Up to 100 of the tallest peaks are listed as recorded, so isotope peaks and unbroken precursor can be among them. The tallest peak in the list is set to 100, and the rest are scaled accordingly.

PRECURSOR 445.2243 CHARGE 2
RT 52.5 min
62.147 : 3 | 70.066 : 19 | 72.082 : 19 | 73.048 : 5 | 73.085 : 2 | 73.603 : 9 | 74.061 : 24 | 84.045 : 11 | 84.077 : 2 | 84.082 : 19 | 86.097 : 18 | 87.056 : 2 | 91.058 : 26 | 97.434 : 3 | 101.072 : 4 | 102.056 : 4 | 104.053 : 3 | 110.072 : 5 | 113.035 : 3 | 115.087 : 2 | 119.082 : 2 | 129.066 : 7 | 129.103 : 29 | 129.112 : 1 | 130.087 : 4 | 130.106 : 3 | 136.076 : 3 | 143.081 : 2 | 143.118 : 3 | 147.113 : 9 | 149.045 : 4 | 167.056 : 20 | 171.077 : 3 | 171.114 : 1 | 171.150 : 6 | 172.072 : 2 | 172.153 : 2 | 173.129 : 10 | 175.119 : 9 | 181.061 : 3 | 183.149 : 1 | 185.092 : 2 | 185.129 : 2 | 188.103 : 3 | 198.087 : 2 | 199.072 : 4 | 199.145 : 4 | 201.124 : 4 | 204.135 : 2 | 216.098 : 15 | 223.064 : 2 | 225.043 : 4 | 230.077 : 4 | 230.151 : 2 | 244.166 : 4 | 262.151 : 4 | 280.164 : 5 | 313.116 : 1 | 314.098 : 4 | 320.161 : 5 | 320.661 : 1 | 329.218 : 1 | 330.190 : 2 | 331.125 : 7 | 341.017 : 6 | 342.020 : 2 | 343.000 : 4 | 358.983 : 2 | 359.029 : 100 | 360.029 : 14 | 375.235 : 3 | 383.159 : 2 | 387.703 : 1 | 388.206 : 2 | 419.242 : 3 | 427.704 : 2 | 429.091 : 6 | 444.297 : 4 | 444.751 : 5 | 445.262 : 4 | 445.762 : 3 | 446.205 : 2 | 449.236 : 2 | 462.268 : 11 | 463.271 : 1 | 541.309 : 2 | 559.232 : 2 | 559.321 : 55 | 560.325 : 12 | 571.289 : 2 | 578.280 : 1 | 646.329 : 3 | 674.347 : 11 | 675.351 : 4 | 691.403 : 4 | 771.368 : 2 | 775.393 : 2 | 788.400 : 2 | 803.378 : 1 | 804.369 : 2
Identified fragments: 175.119 [y1]; 262.151 [y2]; 375.235 [y3]; 462.268 [y4]; 559.321 [y5]; 280.164 [y5^2+]; 674.347 [y6]; 216.098 [b2]; 331.125 [b3]; 541.309 [y5-H2O]; 771.368 [y7-NH3]; 198.087 [b2-H2O]; 199.072 [b2-NH3]; 313.116 [b3-H2O]; 314.098 [b3-NH3]; 74.061 [a1]; 188.103 [a2]; 70.066 [P immonium]; 86.097 [L/I immonium]; 87.056 [N immonium]; 129.112 [R immonium]; 463.271 [y4 iso1]; 560.325 [y5 iso1]; 675.351 [y6 iso1]
Call: TNDPSLSR
Reliability: 99%
Other contenders: -
Calculated mass: 888.4301 Da; Explained intensity: 33%; Backbone bonds with an ion: 6 of 7; Source protein: Testis-expressed protein 11 (Tex11, Q14AT2); Protein positions: 737-744; Stretches of unproven order: T1-N2

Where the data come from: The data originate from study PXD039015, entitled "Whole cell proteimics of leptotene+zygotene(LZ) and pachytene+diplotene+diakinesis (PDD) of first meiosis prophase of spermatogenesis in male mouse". Taxonomy: Mus musculus. Proteins were cut into peptides with trypsin. Fragmentation by HCD; spectra measured on Q Exactive Plus.